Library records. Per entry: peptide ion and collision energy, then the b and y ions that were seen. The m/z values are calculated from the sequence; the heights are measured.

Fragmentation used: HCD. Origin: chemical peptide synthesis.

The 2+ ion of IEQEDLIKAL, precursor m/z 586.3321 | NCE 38
132.102 27 y1
203.139 22 y2
243.134 45 b2
331.234 100 y3
371.193 13 b3
444.318 23 y4
500.235 4 b4
557.402 6 y5
615.262 28 b5
672.429 11 y6
728.346 10 b6
801.472 7 y7
841.430 2 b7
929.530 7 y8
1040.562 5 b9
1058.573 8 y9

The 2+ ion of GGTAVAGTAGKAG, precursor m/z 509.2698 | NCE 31
147.076 8 y2
216.098 19 b3
275.171 8 y3
287.135 46 b4
332.193 17 y4
366.206 1 y9^2
386.203 19 b5
403.230 14 y5
457.241 10 b6
504.278 8 y6
514.262 1 b7
561.299 57 y7
632.336 100 y8
731.405 39 y9
802.442 10 y10

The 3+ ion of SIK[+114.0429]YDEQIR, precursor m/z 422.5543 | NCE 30
175.119 45 y1
201.123 28 b2
288.203 39 y2
416.262 54 y3
443.261 20 b3
533.270 23 y7^2
545.304 66 y4
660.331 100 y5
823.394 74 y6

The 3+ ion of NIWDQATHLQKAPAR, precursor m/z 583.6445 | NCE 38
172.108 4 y3^2
175.119 49 y1
228.134 50 b2
246.156 5 y2
343.209 84 y3
392.245 5 y7^2
414.246 74 y4
460.775 42 y8^2
511.299 30 y9^2
542.341 66 y5
546.817 26 y10^2
610.847 32 y11^2
668.360 74 y12^2
670.399 100 y6
752.389 10 b13^2
761.400 67 y13^2
783.484 89 y7
920.542 61 y8
1021.590 39 y9
1092.627 27 y10
1220.686 7 y11
1335.713 6 y12

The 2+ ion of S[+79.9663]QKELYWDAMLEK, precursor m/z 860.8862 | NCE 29
147.113 25 y1
276.155 32 y2
389.239 31 y3
520.280 18 y4
591.317 41 y5
706.344 38 y6
713.358 64 y11^2
777.387 18 y12^2
892.423 77 y7
1055.487 100 y8
1168.571 67 y9
1297.613 99 y10
1425.708 12 y11

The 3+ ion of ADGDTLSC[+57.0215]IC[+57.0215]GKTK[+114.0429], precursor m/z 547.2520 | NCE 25
187.071 39 b2
244.093 12 b3
261.156 12 y1
274.164 1 y4^2
354.179 21 y5^2
359.120 13 b4
362.203 13 y2
410.721 10 y6^2
460.167 9 b5
490.298 11 y3
490.736 17 y7^2
534.252 35 y8^2
573.251 15 b6
590.794 24 y9^2
641.318 24 y10^2
660.284 4 b7
698.832 20 y11^2
707.350 100 y5
727.342 54 y12^2
784.856 25 y13^2
820.314 13 b8
933.398 4 b9
980.465 9 y7
1067.497 17 y8